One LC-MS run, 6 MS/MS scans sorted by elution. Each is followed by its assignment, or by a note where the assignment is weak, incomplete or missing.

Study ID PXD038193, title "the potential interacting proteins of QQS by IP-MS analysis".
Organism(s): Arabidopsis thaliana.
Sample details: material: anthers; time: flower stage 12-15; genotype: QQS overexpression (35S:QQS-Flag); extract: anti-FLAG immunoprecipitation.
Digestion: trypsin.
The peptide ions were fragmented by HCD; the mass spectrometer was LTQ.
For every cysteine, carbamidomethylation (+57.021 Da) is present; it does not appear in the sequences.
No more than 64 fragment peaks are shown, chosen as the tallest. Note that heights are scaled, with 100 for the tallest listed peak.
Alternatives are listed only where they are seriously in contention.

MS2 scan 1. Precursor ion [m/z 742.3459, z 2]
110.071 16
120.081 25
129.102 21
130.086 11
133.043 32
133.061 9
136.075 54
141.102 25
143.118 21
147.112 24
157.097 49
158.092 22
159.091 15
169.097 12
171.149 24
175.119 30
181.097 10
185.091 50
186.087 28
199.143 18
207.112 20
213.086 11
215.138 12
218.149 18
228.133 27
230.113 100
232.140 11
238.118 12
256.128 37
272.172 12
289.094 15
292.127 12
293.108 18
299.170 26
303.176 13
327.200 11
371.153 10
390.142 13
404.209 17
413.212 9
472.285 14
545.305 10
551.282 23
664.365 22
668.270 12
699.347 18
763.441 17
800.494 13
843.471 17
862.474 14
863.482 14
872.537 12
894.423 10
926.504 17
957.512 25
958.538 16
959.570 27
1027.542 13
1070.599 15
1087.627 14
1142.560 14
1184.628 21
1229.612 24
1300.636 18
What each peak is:
y1 133.06
y2 230.11
y3 390.14
b6 668.27
b8 894.42
y2-NH3 213.09
imm(H) 110.07
imm(C(cam)) 133.04
Peptide: HSEAQDLLSLCPN
ID confidence: about even
Other possibilities: none close

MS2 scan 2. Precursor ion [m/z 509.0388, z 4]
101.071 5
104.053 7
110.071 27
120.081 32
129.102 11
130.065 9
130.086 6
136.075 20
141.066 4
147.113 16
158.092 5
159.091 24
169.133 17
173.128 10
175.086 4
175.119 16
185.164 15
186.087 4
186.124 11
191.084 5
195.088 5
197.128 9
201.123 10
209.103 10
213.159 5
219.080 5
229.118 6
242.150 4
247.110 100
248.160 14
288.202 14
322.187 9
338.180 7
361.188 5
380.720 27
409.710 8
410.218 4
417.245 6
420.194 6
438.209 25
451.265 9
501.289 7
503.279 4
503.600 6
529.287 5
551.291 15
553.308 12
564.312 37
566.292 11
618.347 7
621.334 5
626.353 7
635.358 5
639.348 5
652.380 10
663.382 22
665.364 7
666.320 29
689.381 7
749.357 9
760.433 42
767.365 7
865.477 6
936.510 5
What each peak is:
y1 175.12
y2 338.18
y3 451.27
y4 566.29
y5 665.36
y7 865.48
y8 936.51
b2 213.16
b12++ 635.36
y1-NH3 158.09
b12-H2O++ 626.35
a2 185.16
imm(Q) 101.07
imm(H) 110.07
imm(Y) 136.08
Peptide: IVAHNQLLAHATVVDLYR
ID confidence: almost certain
Other possibilities: none close
Modifications: none
Cleavages seen: 9 of 17

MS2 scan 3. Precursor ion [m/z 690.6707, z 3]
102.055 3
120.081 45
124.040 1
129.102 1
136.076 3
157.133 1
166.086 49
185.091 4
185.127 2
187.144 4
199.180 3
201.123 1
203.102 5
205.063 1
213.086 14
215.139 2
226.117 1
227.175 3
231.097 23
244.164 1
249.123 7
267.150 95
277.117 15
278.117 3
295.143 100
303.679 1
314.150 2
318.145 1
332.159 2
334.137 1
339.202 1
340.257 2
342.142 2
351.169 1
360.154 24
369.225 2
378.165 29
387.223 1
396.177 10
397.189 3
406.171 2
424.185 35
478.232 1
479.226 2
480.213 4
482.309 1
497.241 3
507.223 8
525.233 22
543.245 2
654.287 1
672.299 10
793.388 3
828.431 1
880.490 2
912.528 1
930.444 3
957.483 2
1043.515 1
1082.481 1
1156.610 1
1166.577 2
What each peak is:
y4 478.23
y7 793.39
y10 1082.48
b2 185.13
y1-H2O 129.10
y2-NH3 201.12
a2 157.13
imm(E) 102.06
imm(F) 120.08
Peptide: LAASAASSVEVSSDPFAMEAK picked at isotope +2
ID confidence: about even
Other possibilities: none close

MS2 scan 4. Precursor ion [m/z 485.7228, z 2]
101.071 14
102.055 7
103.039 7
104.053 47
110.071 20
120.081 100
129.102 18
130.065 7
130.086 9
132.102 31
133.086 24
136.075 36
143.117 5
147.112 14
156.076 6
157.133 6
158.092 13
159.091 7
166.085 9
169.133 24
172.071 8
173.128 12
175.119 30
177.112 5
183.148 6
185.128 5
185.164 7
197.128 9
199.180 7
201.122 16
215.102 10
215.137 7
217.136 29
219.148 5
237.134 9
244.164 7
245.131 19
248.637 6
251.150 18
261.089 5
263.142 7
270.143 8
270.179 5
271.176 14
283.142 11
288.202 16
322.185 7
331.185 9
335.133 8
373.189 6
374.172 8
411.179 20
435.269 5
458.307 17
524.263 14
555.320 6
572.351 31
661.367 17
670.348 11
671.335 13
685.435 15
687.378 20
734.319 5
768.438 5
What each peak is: -
Peptide: no reliable match

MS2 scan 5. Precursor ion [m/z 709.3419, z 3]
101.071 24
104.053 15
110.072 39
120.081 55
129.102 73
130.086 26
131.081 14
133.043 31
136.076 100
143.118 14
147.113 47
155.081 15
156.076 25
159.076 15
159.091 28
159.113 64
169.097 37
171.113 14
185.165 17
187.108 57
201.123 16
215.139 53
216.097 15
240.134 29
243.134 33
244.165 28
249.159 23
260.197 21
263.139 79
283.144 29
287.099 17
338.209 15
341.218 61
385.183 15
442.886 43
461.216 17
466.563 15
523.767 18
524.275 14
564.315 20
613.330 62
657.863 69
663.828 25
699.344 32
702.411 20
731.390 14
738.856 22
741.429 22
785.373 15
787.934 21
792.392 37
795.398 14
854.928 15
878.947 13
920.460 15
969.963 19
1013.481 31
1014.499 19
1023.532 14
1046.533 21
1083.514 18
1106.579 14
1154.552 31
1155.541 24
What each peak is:
y1 147.11
y2 260.20
y7 792.39
y9 1083.51
y10 1154.55
y17++ 969.96
y18++ 1013.48
b2 187.11
y1-H2O 129.10
y1-NH3 130.09
b2-H2O 169.10
b3-H2O 240.13
a2 159.11
imm(Q) 101.07
imm(H) 110.07
imm(F) 120.08
imm(C(cam)) 133.04
imm(Y) 136.08
Peptide: VSACGIFHVAYQGCTDVLK picked at isotope +1
ID confidence: highly likely
Other possibilities: none close
Modifications: only the fixed ones
Cleavages seen: 7 of 18

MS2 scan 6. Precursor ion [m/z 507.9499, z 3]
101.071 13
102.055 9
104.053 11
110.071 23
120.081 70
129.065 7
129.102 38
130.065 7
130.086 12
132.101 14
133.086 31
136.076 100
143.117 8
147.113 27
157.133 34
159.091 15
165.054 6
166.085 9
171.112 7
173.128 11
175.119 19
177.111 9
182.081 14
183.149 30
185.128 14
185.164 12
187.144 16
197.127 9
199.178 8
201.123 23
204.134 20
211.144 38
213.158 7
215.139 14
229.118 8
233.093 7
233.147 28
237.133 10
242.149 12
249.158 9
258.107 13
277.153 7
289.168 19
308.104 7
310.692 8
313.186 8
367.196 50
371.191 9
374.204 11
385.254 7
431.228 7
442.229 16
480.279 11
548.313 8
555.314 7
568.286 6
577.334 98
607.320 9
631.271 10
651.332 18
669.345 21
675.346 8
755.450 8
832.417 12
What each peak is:
y1 147.11
y2 204.13
y3 367.20
y4 480.28
y5 577.33
y5++ 289.17
b2 185.13
b3 313.19
b4 442.23
b5 555.31
b7 832.42
y1-H2O 129.10
y1-NH3 130.09
a2 157.13
internal IQE 371.19
internal YIP 374.20
internal PLYG 431.23
imm(Q) 101.07
imm(E) 102.06
imm(Y) 136.08
Peptide: AIQELNYIPLYGK
ID confidence: almost certain
Other possibilities: none close
Modifications: none
Cleavages seen: 10 of 12